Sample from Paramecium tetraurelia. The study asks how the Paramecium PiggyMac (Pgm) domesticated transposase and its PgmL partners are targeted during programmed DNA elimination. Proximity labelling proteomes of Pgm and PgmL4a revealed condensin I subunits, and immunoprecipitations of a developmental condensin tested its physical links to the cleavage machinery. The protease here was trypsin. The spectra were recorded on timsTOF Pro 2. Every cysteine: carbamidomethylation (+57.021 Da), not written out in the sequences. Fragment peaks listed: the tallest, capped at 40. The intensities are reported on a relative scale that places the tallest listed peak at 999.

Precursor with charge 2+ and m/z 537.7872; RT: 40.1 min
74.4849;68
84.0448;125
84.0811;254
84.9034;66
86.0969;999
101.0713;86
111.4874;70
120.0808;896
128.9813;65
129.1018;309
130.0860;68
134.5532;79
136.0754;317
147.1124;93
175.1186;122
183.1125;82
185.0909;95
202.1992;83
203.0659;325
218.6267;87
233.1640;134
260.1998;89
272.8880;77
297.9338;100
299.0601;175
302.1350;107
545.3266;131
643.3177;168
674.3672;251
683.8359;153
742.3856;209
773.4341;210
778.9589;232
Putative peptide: SDVVELGEVK
Conf.: firm, 99%
Modified residues: none; Chemical formula: C46H79N11O18; Precursor error: -0.6 ppm; Intensity explained: 48%; Bond coverage: 6 of 9
Fragment ions: 147.1124 is y1, 545.3266 is y5, 674.3672 is y6, 773.4341 is y7, 203.0659 is b2, 302.1350 is b3, 643.3177 is b6, 129.1018 is y1-H2O, 130.0860 is y1-NH3, 84.0448 is E-H2O immonium, 84.0811 is K-NH3 immonium, 86.0969 is L/I immonium